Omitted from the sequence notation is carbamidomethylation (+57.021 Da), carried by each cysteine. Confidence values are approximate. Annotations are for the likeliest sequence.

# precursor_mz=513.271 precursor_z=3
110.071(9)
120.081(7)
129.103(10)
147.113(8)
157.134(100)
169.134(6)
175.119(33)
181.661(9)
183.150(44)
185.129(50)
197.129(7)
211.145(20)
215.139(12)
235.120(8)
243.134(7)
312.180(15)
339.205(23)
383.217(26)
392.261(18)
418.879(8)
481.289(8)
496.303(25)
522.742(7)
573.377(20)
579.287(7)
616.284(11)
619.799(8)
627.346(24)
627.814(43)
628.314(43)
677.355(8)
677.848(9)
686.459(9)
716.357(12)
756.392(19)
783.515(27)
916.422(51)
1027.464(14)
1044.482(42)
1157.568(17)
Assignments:
110.071  imm H
157.134  a2
169.134  VP-CO internal
175.119  y1
183.150  PL-CO internal
185.129  b2
197.129  VP internal
211.145  PL internal
312.180  y2
339.205  PLQ internal
383.217  y3
418.879  y10³⁺
496.303  y4
522.742  y8²⁺
579.287  y9²⁺
627.346  y5
627.814  y10²⁺
628.314  y10²⁺ isotope
677.355  y11²⁺
756.392  y6
916.422  y7
1027.464  y8-NH3
1044.482  y8
1157.568  y9
Best match: AIVPLQCEMLAHR, 99%
Mods: only the fixed ones
Molecular formula: C66H112N20O18S2
Bond coverage: 11 of 12
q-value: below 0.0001
Protein's organism: Mycobacterium tuberculosis
Observed mass: 1536.791 Da
Order taken from the database: A1-I2

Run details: Derived from Mycobacterium tuberculosis H37Rv. Protease: trypsin. The data come from Orbitrap Eclipse.